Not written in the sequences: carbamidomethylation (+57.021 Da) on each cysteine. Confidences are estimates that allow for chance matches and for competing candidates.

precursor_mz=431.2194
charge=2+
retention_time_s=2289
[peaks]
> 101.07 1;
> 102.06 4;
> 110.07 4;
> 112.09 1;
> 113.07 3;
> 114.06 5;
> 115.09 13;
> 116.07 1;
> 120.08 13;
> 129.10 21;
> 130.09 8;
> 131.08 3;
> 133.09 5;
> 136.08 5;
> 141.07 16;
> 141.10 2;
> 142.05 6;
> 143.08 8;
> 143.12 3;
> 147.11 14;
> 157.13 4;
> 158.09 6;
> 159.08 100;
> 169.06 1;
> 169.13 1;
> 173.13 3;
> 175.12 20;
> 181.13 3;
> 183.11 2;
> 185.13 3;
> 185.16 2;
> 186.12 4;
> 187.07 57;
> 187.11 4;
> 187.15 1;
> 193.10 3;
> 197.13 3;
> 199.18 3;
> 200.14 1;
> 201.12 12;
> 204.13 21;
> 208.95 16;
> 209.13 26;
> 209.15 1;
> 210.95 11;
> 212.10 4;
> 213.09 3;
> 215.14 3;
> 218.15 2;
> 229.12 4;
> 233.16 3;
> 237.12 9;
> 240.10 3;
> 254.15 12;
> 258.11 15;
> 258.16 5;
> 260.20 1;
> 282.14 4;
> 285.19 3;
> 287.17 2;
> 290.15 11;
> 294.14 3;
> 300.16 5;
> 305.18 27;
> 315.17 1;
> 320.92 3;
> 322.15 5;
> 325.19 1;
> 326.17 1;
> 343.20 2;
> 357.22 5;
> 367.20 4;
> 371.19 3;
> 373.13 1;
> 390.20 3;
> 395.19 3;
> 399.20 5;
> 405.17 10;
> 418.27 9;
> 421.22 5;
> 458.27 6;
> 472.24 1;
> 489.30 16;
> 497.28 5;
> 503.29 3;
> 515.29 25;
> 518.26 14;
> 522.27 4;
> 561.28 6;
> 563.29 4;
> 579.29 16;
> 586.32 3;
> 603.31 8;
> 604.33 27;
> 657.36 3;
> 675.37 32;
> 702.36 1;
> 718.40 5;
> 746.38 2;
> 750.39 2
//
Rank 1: DAADALTGK
Estimated probability: 99%
Molecular formula: C35H60N10O15
Mass error: +0.3 ppm
Explained intensity: 52%
From protein: Uncharacterized protein (D9Q98_006178, A0A9D4TX56)
Protein positions: 162-170
Measured neutral mass: 860.424 Da
Fragment assignments: internal-AA-28 (115.09), y1-18 (129.10), y1-17 (130.09), internal-AA (143.08), y1 (147.11), internal-AL-28 (157.13), a2 (159.08), b2-18 (169.06), internal-AL (185.13), y2-18 (186.12), b2 (187.07), y2-17 (187.11), internal-LT-28 (187.15), internal-LT-18 (197.13), y4-17^2 (201.12), y2 (204.13), internal-LT (215.14), b3-18 (240.10), b3 (258.11), y3-18 (287.17), internal-DAL (300.16), y3 (305.18), internal-ALTG (343.20), internal-ADAL (371.19), b4 (373.13), y4 (418.27), y5 (489.30), y6-18 (586.32), y6 (604.33), y7-18 (657.36), y7 (675.37)

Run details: Origin (species): Chlorella vulgaris. Sample details: material: whole cells; treatment: spark discharge; extract: pellet; time: directly processed. The digestion used trypsin. Instrument: Q Exactive; fragmentation: HCD.